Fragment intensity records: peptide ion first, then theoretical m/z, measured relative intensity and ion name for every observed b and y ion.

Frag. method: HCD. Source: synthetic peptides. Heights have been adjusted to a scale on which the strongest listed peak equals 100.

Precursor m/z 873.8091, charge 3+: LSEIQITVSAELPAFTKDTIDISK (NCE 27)
1335.715 (57) = y12
1145.631 (24) = y21++
1089.089 (55) = y20++
1025.059 (77) = y19++
968.517 (100) = y18++
917.993 (34) = y17++
868.459 (93) = y16++
684.393 (15) = b6
668.361 (27) = y12++
571.309 (16) = b5
443.250 (31) = b4
347.229 (15) = y3
330.166 (51) = b3
234.145 (16) = y2
201.123 (30) = b2
147.113 (14) = y1

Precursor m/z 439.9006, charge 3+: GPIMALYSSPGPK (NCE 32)
919.488 (8) = y9
848.451 (9) = y8
735.367 (37) = y7
583.327 (12) = b6
572.304 (46) = y6
485.272 (11) = y5
470.243 (35) = b5
398.240 (100) = y4
301.187 (24) = y3
268.166 (30) = b3
244.166 (30) = y2
199.624 (8) = y4++
155.081 (88) = b2
147.113 (35) = y1

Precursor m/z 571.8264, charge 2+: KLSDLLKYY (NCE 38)
1014.551 (3) = y8
961.572 (2) = b8
901.467 (6) = y7
814.435 (1) = y6
798.508 (22) = b7
699.408 (3) = y5
670.413 (52) = b6
586.324 (6) = y4
557.329 (40) = b5
481.289 (8) = b8++
473.239 (48) = y3
444.245 (35) = b4
399.758 (1) = b7++
345.145 (97) = y2
329.218 (15) = b3
242.186 (100) = b2
182.081 (58) = y1

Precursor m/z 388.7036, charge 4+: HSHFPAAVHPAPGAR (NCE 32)
847.421 (13) = b8
748.353 (6) = b7
705.379 (18) = y7
595.825 (4) = y12++
568.320 (96) = y6
522.291 (17) = y11++
509.226 (15) = b4
492.744 (8) = b9++
473.764 (15) = y10++
471.267 (21) = y5
438.246 (5) = y9++
424.214 (8) = b8++
402.727 (5) = y8++
400.230 (100) = y4
374.680 (12) = b7++
362.157 (35) = b3
353.193 (18) = y7++
348.530 (9) = y11+++
339.161 (17) = b6++
328.831 (7) = b9+++
303.178 (8) = y3
284.664 (16) = y6++
255.116 (4) = b4++
225.098 (24) = b2
200.619 (13) = y4++
181.582 (5) = b3++
175.119 (30) = y1

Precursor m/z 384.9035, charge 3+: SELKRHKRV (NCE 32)
539.341 (16) = y4
533.336 (38) = y8++
468.814 (100) = y7++
440.262 (8) = b7++
412.272 (36) = y6++
402.282 (8) = y3
348.225 (13) = y5++
274.187 (5) = y2
217.082 (25) = b2